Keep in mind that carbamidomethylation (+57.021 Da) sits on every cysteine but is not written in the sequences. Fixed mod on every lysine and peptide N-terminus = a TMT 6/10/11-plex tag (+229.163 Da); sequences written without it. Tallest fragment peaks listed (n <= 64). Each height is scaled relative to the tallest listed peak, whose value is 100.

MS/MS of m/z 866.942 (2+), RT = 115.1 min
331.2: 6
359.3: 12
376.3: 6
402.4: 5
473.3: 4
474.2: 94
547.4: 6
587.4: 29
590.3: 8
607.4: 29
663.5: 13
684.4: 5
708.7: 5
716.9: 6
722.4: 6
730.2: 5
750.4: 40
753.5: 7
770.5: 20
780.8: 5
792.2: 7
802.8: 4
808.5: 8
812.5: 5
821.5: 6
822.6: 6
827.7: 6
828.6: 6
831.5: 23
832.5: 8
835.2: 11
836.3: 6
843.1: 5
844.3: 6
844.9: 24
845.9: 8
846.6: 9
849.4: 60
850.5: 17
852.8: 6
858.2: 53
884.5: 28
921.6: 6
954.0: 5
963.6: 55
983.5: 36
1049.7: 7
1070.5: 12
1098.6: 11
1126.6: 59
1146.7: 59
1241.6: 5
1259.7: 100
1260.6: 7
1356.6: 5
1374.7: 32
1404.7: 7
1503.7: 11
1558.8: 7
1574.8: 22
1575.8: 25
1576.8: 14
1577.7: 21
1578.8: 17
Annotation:
| m/z | ion |
|---|---|
| 607.4 | y5 |
| 770.5 | y6 |
| 884.5 | y7 |
| 983.5 | y8 |
| 1146.7 | y9 |
| 1259.7 | y10 |
| 1374.7 | y11 |
| 359.3 | b1 |
| 474.2 | b2 |
| 587.4 | b3 |
| 750.4 | b4 |
| 849.4 | b5 |
| 963.6 | b6 |
| 1126.6 | b7 |
| 1558.8 | b11 |
| 590.3 | y5-NH3 |
| 753.5 | y6-NH3 |
| 1241.6 | y10-H2O |
| 1356.6 | y11-H2O |
| 831.5 | b5-H2O |
| 331.2 | a1 |
| 722.4 | a4 |
| 821.5 | a5 |
| 1098.6 | a7 |
| 858.2 | precursor-H2O(2+) |
| 850.5 | b5+i |
| 1260.6 | y10+i |
Peptide candidates: {"EDIYVNYPTFSR": "almost certain"}
Calculated monoisotopic mass: 1731.8671 Da
Matched intensity: 71%
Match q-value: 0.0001
Protein: CD226 antigen (CD226, Q15762)
Protein positions: 319-330
Precursor neutral mass: 1731.869 Da
Order not shown by the fragments: P8-S11

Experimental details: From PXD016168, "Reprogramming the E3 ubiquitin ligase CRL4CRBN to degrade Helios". Organism(s): Homo sapiens. Sample conditions: run type: fraction series; strain: Jurkat; material: cells; health: T-cell acute lymphoblastic leukemia cell line; time: 4 hours; tmt channels: vehicle (DMSO) x3, ALV1 1 µM, ALV2 1 µM; fraction: 14. Digested with trypsin. Acquisition: CID on Orbitrap Fusion Lumos. MS2 resolution: low (0.5 m/z tolerance).